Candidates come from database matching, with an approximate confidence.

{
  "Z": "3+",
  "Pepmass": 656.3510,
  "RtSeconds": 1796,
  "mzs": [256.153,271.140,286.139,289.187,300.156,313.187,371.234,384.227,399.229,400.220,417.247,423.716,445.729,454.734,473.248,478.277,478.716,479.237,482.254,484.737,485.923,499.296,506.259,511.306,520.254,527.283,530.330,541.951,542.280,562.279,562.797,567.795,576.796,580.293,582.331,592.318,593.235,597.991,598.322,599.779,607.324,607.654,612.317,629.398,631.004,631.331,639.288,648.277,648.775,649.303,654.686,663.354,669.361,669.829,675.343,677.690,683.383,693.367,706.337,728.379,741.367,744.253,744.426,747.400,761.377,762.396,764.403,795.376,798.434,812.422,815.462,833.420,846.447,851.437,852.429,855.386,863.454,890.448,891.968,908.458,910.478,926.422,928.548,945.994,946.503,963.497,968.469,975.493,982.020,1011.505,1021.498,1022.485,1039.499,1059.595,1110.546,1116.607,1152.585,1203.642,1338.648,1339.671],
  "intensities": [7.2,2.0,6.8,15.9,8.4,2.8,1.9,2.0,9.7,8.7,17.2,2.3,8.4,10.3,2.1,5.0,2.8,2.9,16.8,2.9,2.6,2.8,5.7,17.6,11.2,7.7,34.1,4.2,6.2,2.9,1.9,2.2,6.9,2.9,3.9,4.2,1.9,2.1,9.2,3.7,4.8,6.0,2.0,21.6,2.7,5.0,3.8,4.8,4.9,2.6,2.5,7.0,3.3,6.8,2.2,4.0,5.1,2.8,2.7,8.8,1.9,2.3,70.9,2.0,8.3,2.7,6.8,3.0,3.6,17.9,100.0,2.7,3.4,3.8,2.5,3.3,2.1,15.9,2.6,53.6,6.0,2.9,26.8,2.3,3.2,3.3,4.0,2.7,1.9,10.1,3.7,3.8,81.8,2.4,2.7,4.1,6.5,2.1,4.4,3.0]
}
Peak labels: y3 289.187, y4 417.247, y5 530.330, y6 629.398, y7 744.426, y8 815.462, y9 928.548, y10 1059.595, y11 1116.607, y12 1203.642, y17++ 863.454, y18++ 891.968, b5 478.277, b6 592.318, b7 663.354, b8 764.403, b9 851.437, b10 908.458, b10++ 454.734, b11 1039.499, b11++ 520.254, b12 1152.585, b12++ 576.796, b13++ 612.317, b14 1338.648, b14++ 669.829, y4-NH3 400.220, y8-NH3 798.434, y8-H2O++ 399.229, b9-H2O 833.420, b10-H2O 890.448, b10-H2O++ 445.729, b11-H2O 1021.498, b12-H2O++ 567.795, a11 1011.505, internal QAA 271.140, internal ADV 286.139, internal LAD 300.156, internal IQA 313.187, internal IQAA 384.227
Peptide matches: {"AIGVHNATSGMLADVIQAAK": "50%", "AIGVHNATSGMIADVIQAAK": "50%"}

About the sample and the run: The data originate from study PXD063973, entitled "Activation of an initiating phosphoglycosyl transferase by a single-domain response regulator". The material is from Myxococcus xanthus DK 1622. Digestion of the proteins employed trypsin. Fragmentation: HCD; instrument: Orbitrap Exploris 480.